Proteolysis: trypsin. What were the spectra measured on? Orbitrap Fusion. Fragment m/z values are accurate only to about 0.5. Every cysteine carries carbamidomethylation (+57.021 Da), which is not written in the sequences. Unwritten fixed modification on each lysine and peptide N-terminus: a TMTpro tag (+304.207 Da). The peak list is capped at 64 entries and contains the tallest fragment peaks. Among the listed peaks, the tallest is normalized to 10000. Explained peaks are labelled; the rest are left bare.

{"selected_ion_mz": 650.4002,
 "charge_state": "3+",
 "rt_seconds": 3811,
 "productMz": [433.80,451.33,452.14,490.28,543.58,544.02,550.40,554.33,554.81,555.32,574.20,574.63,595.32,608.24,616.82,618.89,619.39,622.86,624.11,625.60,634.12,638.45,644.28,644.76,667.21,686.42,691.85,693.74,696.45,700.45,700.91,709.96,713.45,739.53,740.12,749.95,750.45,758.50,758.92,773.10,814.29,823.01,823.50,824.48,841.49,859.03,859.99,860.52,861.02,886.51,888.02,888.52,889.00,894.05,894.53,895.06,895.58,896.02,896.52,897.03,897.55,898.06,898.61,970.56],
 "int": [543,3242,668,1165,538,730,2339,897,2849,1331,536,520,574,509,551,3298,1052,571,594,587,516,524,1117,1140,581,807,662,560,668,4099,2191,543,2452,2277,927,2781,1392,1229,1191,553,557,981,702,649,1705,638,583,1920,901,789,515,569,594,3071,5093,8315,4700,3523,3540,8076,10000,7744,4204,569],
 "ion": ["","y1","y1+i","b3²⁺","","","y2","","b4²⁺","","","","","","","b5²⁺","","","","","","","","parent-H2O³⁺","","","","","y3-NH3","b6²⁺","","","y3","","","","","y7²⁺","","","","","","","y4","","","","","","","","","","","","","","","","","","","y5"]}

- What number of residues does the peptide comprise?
  Residues: 8.

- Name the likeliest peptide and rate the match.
  EKLEQYVK (99%)

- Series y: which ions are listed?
  y1, y2, y3, y4, y5 and y7.

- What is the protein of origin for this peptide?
  Polypeptide N-acetylgalactosaminyltransferase (GALNT6, F7FDF4), residues 226 to 233; the same sequence is also encoded elsewhere (other genes: 1).

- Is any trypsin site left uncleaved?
  Missed cleavages: 1; C-terminal to K2.

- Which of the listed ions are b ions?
  b3, b4, b5 and b6.